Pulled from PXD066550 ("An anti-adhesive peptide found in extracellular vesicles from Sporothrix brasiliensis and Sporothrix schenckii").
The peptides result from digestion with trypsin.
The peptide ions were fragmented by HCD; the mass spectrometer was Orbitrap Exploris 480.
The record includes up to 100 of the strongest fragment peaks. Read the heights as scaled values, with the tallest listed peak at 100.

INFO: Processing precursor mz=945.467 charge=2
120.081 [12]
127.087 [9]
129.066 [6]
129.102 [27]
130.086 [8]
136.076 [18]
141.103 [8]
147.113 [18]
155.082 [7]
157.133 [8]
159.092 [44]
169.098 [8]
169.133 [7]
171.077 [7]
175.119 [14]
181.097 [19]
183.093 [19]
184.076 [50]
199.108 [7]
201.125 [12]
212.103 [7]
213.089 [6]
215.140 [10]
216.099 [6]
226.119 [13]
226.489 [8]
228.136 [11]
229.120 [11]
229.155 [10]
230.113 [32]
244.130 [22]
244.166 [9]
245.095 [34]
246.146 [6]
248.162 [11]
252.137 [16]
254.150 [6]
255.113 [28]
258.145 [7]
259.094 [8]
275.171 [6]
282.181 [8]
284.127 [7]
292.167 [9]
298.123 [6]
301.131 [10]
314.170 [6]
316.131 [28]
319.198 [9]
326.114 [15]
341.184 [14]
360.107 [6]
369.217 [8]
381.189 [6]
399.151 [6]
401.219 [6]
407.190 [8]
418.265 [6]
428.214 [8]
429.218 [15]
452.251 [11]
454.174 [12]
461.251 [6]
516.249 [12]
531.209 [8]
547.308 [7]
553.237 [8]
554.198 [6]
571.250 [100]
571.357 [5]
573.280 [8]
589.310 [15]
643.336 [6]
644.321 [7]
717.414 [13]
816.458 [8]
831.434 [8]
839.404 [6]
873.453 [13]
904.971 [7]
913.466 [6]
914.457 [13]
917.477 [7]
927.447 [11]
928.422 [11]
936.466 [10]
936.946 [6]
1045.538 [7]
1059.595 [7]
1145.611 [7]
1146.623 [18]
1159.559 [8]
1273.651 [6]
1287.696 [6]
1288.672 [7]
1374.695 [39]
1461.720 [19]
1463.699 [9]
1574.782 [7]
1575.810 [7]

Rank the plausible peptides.
#1 M(ox)PALSPTMTAGNIGAWQK (0.99)

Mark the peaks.
- 159.092: immonium W
- 1374.695: y13
- 245.095: b2
- 230.113: int TAG
- 316.131: b3
- 129.102: y1-H2O
- 181.097: b2-CH4SO
- 1461.720: y14
- 147.113: y1
- 429.218: b4
- 589.310: y5
- 873.453: y8
- 516.249: b5
- 928.422: b9-H2O
- 452.251: b5-CH4SO
- 936.466: p-H2O++
- 130.086: y1-NH3
- 282.181: int PAL
- 1159.559: y11-NH3
- 1045.538: y10
- 258.145: y2-NH3
- 212.103: int TAG-H2O
- 1574.782: y15
- 461.251: y3
- 298.123: b3-H2O
- 936.946: p-NH3++
- 275.171: y2
- 401.219: a4
- 913.466: p-CH4SO++

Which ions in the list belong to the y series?
y1, y2, y3, y5, y8, y10, y13, y14 and y15.

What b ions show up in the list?
b2, b3, b4 and b5.

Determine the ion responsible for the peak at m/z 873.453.
m/z 873.453, ion y8, the last 8 residues (GNIGAWQK), charge 1+.

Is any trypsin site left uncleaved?
Missed cleavages: none.